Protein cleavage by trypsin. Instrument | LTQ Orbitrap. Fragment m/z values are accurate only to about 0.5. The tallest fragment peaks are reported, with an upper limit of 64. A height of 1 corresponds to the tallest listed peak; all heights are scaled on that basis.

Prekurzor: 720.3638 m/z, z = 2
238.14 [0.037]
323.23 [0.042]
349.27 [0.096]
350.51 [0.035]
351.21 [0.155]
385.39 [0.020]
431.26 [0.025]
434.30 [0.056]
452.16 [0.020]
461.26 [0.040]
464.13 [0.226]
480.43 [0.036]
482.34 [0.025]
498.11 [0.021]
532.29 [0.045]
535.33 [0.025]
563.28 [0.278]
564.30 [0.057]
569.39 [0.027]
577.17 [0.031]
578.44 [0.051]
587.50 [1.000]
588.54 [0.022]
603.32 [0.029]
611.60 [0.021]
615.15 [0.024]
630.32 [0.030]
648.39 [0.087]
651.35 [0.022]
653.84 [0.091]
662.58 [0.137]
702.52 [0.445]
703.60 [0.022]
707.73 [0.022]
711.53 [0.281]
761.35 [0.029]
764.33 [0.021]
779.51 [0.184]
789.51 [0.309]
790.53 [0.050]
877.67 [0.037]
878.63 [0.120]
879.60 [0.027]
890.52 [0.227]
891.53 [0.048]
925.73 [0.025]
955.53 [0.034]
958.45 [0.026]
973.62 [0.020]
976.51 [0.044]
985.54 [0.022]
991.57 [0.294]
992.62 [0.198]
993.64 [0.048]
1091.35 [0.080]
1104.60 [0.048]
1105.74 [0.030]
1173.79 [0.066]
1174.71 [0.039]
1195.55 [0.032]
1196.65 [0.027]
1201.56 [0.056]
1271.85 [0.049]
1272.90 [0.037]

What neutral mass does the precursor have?
Applying (m/z − 1.00728) × 2 yields 1438.713 Da.

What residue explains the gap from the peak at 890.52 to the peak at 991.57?
The spacing of 101.05 matches threonine (T), whose residue mass is 101.05.

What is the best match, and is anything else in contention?
APS[+79.9663]ITTLIVDAMK 99%

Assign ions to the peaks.
349.27 = y3, 464.13 = y4, 563.28 = y5, 789.51 = y7, 890.52 = y8, 991.57 = y9, 1104.60 = y10, 651.35 = b6, 764.33 = b7, 976.51 = b9, 973.62 = y9-18, 1173.79 = y11-98, 587.50 = y11-98(2+), 238.14 = b3-98, 351.21 = b4-98, 431.26 = b4-18, 452.16 = b5-98, 532.29 = b5-18, 779.51 = b8-98, 878.63 = b9-98, 958.45 = b9-18, 1195.55 = b12-98, 711.53 = p-18(2+), 564.30 = y5 M+1, 790.53 = y7 M+1, 879.60 = b9-98 M+1, 891.53 = y8 M+1, 992.62 = y9 M+1, 1105.74 = y10 M+1, 1174.71 = y11-98 M+1, 1196.65 = b12-98 M+1

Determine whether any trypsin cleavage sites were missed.
No site was missed.